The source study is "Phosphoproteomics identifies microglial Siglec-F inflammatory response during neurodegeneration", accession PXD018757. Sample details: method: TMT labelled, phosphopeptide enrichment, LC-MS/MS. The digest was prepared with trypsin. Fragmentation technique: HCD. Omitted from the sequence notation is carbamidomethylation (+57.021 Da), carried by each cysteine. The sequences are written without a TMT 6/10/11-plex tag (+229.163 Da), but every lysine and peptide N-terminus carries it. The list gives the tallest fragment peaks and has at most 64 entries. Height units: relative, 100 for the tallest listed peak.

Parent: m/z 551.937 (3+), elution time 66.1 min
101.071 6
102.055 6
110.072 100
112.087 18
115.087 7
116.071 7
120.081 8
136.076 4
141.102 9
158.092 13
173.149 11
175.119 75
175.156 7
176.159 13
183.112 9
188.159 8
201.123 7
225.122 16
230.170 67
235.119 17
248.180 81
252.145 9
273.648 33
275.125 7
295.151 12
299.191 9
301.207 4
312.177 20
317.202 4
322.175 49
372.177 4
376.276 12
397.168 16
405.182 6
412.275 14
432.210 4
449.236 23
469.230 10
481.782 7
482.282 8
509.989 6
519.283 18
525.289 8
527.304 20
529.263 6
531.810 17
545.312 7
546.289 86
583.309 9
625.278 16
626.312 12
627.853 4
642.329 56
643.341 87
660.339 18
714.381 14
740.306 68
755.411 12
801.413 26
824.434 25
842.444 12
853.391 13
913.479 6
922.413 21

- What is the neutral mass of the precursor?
  (m/z − 1.00728) × 3 = 1652.789 Da.

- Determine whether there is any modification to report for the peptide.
  Yes - phosphorylation on S1.

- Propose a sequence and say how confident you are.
  S[Phospho]LDDLSAPPHHR [99%]

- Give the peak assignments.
  110.07 -> imm H | 643.34 -> y5 | 546.29 -> y4 | 175.12 -> y1 | 740.31 -> b4 | 230.17 -> intact tag | 642.33 -> b4-H3PO4 | 322.18 -> y5(2+) | 273.65 -> y4(2+) | 801.41 -> y7 | 449.24 -> y3 | 922.41 -> b6-H2O | 527.30 -> b3-H3PO4 | 312.18 -> y2 | 112.09 -> imm R-NH3 | 519.28 -> prec-H3PO4(3+) | 235.12 -> internal-PH | 225.12 -> y3(2+) | 625.28 -> b3 | 397.17 -> b1 | 412.28 -> b2-H3PO4 | 714.38 -> y6 | 158.09 -> y1-NH3 | 853.39 -> b5 | 626.31 -> y5-NH3 | 295.15 -> y2-NH3 | 755.41 -> b5-H3PO4 | 842.44 -> b6-H3PO4 | 469.23 -> internal-PPHH | 183.11 -> internal-LS-H2O | 275.13 -> internal-HH | 201.12 -> internal-LS | 913.48 -> b7-H3PO4 | 529.26 -> y4-NH3 | 372.18 -> internal-PHH | 432.21 -> y3-NH3

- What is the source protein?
  Coiled-coil domain-containing protein 85C (Ccdc85c, E9Q6B2), residues 247 to 258.

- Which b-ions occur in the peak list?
  b1, b3, b4 and b5.